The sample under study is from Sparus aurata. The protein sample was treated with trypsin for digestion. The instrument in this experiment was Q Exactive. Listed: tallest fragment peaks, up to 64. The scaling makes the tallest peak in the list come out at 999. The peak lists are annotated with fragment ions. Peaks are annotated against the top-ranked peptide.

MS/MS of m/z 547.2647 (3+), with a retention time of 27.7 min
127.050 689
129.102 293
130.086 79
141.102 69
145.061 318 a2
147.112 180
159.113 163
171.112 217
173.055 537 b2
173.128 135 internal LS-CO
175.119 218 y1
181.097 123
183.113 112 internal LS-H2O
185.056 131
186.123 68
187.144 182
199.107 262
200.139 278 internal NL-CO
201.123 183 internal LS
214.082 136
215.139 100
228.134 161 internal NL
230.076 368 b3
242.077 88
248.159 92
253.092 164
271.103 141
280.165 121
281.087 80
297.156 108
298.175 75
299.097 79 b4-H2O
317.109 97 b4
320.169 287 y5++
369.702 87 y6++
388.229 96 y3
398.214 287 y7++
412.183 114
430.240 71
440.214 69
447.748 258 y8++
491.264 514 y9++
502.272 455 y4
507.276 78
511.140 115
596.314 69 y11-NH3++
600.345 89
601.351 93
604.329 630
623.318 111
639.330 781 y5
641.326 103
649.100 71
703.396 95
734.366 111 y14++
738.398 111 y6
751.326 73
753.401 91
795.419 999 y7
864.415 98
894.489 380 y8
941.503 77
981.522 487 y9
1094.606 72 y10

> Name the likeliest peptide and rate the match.
1) GDGSDNLSVGVHNNVR | 0.99